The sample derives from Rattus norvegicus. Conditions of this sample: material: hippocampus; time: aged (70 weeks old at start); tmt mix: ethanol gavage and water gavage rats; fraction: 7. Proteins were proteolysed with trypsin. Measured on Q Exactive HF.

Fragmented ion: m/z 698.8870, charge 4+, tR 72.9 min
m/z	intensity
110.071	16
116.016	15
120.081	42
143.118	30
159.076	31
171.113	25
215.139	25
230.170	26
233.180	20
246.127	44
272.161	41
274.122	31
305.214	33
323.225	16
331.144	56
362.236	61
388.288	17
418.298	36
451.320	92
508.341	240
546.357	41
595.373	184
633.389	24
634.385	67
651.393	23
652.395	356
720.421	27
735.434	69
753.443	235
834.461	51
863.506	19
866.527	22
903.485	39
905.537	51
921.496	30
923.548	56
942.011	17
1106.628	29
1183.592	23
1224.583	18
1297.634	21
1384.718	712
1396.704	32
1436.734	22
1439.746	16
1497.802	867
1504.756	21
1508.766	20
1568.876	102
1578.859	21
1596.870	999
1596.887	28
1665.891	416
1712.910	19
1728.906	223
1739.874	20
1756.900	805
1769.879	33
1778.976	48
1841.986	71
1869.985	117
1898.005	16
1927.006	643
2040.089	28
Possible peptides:
1. [+304.2071]-GPPPARPEYDLVC[+57.0215]IGLTGSGK[+304.2071] (almost certain, 99%)
Modifications: a TMTpro tag on the N-terminus, carbamidomethylation on C13 and a TMTpro tag on K21; Elemental formula: C112[13C]14H204N28[15N]4O36S; Calculated mass: 2791.5188 Da; Intensity explained: 85%; Backbone bonds with an ion: 13 of 20; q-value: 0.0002; Stretches of unproven order: P2-E8, Y9-D10
Annotation:
m/z 1596.870: b12
m/z 1497.802: b11
m/z 1756.900: b13
m/z 1384.718: b10
m/z 1927.006: b15
m/z 652.395: y4
m/z 508.341: y2
m/z 753.443: y5
m/z 1728.906: a13
m/z 595.373: y3
m/z 1869.985: b14
m/z 1568.876: a12
m/z 451.320: y1
m/z 1841.986: a14
m/z 735.434: y5-H2O
m/z 634.385: y4-H2O
m/z 362.236: b1
m/z 923.548: y7
m/z 331.144: int. C[+57.0215]IG
m/z 905.537: y7-H2O
m/z 246.127: int. C[+57.0215]I-CO
m/z 272.161: int. GLT
m/z 305.214: cleaved tag
m/z 159.076: int. TG
m/z 274.122: int. C[+57.0215]I
m/z 143.118: int. IG-CO
m/z 1106.628: b8
m/z 2040.089: b16
m/z 215.139: int. LT
m/z 171.113: int. IG
m/z 866.527: y6
m/z 1578.859: b12-H2O
m/z 1739.874: b13-NH3
m/z 863.506: b6-NH3